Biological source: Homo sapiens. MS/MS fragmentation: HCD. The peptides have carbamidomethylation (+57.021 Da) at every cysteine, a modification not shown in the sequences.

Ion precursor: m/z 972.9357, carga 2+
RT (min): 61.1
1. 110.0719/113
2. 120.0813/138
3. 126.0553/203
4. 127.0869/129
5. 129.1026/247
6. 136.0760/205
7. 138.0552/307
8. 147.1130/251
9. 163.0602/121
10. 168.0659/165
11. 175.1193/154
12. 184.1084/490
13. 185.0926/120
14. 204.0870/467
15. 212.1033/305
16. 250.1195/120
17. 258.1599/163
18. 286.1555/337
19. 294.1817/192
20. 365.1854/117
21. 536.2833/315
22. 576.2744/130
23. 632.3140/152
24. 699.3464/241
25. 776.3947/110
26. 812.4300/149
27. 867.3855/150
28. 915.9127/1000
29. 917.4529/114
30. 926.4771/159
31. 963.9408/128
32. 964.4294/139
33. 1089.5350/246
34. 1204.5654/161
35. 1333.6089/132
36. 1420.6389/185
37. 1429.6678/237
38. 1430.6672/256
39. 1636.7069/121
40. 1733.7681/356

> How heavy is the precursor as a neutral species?
1943.857 Da, calculated as (m/z − 1.00728) × 2.

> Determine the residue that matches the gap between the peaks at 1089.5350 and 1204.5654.
gap=115.0304; residue=aspartate (D); residue mass=115.0269

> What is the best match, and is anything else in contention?
NPPSESEDYNLYNQFK
P(correct): 0.99
Could also be: none

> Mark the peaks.
mz,ion
147.1130,y1
294.1817,y2
536.2833,y4
699.3464,y5
812.4300,y6
926.4771,y7
1089.5350,y8
1204.5654,y9
1333.6089,y10
1420.6389,y11
1636.7069,y13
1733.7681,y14
867.3855,y14++
915.9127,y15++
212.1033,b2
129.1026,y1-H2O
184.1084,a2
964.4294,precursor-NH3++
185.0926,internal-PS
120.0813,Imm-F
136.0760,Imm-Y

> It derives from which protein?
Rab3 GTPase-activating protein catalytic subunit (RAB3GAP1, Q15042), residues 434 to 449.

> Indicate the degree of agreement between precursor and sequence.
theoretical_mz=972.9341; error=+1.6 ppm.

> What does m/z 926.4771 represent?
It is y7 at m/z 926.4771: the last 7 residues (NLYNQFK), charge 1+.

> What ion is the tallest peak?
The peak at m/z 915.9127 comes from y15++, that is, the last 15 residues (PPSESEDYNLYNQFK), charge 2+.